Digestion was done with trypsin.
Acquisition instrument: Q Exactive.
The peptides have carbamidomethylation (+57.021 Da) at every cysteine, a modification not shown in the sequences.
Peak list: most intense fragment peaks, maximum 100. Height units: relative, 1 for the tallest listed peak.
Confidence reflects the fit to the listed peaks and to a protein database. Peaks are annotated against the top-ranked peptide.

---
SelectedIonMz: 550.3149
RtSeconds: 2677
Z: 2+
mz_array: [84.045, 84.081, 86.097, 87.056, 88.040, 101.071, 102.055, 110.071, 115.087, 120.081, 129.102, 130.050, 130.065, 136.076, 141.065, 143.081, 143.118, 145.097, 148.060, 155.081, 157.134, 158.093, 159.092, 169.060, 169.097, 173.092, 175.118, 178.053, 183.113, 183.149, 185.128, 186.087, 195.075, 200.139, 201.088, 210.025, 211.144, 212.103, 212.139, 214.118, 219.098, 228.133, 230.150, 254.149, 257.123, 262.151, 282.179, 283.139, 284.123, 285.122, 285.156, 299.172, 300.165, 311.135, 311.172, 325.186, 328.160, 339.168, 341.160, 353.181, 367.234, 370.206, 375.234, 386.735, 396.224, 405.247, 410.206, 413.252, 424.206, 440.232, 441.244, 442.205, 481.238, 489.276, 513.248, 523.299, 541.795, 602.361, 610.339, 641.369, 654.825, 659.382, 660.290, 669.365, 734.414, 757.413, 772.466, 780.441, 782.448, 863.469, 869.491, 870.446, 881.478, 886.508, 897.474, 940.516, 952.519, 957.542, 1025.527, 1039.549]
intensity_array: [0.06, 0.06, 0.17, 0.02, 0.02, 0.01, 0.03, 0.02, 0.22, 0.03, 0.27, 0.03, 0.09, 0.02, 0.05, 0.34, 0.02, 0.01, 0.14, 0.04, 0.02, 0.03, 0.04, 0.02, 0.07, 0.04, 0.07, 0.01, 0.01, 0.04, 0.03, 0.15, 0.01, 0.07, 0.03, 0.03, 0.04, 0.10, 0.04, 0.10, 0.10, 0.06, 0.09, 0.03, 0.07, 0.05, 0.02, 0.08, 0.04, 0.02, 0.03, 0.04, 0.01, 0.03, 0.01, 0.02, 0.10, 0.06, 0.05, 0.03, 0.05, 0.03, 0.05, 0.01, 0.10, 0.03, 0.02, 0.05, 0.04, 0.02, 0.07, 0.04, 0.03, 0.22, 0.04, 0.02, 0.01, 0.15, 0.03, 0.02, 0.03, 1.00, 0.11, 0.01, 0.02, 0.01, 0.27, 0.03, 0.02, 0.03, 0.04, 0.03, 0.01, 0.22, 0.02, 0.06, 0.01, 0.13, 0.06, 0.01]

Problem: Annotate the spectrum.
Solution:
m/z 175.118: y1
m/z 262.151: y2
m/z 375.234: y3
m/z 489.276: y4
m/z 602.361: y5
m/z 659.382: y6
m/z 772.466: y7
m/z 386.735: y7++
m/z 886.508: y8
m/z 957.542: y9
m/z 143.081: b2
m/z 214.118: b3
m/z 328.160: b4
m/z 441.244: b5
m/z 158.093: y1-NH3
m/z 641.369: y6-H2O
m/z 940.516: y9-NH3
m/z 311.135: b4-NH3
m/z 481.238: b6-NH3
m/z 115.087: a2
m/z 300.165: a4
m/z 413.252: a5
m/z 541.795: precursor-NH3++
m/z 186.087: internal-AN
m/z 200.139: internal-NL-CO
m/z 228.133: internal-NL
m/z 257.123: internal-AAN
m/z 285.156: internal-NLG
m/z 299.172: internal-ANL
m/z 370.206: internal-AANL
m/z 86.097: immonium L/I
m/z 87.056: immonium N

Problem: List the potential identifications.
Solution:
1. AAANLGINLSR (99%)
Apparently also in the isolation window: GTALPGEPGNFAVAGHR, charge 3, m/z 550.95; its peaks: y4 440.232, y6 610.339, y7 757.413, y10 1025.527